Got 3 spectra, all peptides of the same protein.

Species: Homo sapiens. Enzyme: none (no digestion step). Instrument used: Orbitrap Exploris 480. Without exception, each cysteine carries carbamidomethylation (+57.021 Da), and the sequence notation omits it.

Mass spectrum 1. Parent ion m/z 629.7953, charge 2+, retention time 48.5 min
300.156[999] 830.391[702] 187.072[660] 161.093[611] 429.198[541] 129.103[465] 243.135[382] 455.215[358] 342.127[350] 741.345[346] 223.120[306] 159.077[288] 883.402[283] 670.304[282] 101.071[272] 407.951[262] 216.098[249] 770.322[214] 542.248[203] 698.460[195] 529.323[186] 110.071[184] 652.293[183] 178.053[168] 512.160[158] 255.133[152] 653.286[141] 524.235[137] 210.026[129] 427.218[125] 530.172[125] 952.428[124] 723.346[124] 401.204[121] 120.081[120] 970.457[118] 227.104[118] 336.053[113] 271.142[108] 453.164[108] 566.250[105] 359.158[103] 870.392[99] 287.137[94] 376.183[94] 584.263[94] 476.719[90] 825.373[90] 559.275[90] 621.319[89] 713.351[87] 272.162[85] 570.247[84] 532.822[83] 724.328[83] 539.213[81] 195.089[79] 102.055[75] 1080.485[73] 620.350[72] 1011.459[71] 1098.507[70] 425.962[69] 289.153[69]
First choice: DALEPEDLSQAA (0.99)
Labelled peaks: Imm-Q 101.071 | Imm-E 102.055 | a_2+ 159.077 | y_2+ 161.093 | b_2+ 187.072 | y_3-H2O+ 271.142 | a_3+ 272.162 | int(SQA) 287.137 | y_3+ 289.153 | b_3+ 300.156 | y_4-NH3+ 359.158 | y_4+ 376.183 | a_4+ 401.204 | b_4+ 429.198 | int(PEDL) 455.215 | int(PEDLS) 542.248 | int(PEDLSQ) 670.304 | b_7+ 770.322 | y_8+ 830.391 | b_8+ 883.402 | b_9-H2O+ 952.428 | b_10-H2O+ 1080.485 | b_10+ 1098.507

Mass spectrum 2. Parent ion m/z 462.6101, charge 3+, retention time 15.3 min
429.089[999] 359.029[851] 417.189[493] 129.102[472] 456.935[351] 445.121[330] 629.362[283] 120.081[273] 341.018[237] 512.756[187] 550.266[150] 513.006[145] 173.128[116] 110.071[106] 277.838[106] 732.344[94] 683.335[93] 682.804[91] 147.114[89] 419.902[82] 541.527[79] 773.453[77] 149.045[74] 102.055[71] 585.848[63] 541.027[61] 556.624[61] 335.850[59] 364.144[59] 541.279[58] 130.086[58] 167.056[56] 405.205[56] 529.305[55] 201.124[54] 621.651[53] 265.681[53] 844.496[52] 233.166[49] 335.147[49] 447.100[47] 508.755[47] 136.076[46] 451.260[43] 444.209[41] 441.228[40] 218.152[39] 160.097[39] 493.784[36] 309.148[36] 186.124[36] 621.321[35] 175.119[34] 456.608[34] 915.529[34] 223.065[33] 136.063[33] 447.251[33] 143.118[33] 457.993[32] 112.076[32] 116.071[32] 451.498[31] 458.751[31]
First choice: KSLAAAAGKQELAK (0.99)
Labelled peaks: Imm-E 102.055 | y_1-H2O+ 129.102 | y_1-NH3+ 130.086 | y_1+ 147.114 | y_2-NH3+ 201.124 | y_2+ 218.152 | p-H2O+++ 456.608 | p-NH3+++ 456.935 | y_10++ 493.784 | y_11++ 529.305 | y_12++ 585.848 | y_13++ 629.362 | y_7+ 773.453 | y_8+ 844.496 | y_9+ 915.529

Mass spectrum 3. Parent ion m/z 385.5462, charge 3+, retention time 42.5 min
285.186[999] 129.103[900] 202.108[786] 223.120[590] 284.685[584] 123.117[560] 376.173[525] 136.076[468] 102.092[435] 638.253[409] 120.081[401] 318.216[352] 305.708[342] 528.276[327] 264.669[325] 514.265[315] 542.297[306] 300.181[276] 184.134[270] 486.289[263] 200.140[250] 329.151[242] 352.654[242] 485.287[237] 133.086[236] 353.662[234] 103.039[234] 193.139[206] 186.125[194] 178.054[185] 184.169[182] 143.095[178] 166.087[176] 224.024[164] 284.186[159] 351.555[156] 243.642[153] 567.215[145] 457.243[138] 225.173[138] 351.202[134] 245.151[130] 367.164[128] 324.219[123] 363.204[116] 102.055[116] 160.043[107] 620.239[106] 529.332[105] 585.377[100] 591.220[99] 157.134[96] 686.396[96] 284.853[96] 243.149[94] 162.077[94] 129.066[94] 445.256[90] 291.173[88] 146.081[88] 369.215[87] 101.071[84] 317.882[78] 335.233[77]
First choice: AGKQELAKYF (0.99)
Labelled peaks: a_2+ 101.071 | Imm-E 102.055 | Imm-F 120.081 | b_2+ 129.066 | Imm-Y 136.076 | y_1+ 166.087 | y_2+ 329.151 | y_3+ 457.243 | b_5+ 514.265 | y_9++ 542.297

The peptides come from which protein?
Somatostatin (SST, P61278).

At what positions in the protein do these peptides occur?
KSLAAAAGKQELAK (37-50), AGKQELAKYF (43-52), DALEPEDLSQAA (66-77).

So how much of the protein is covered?
28 out of 116 residues (24%).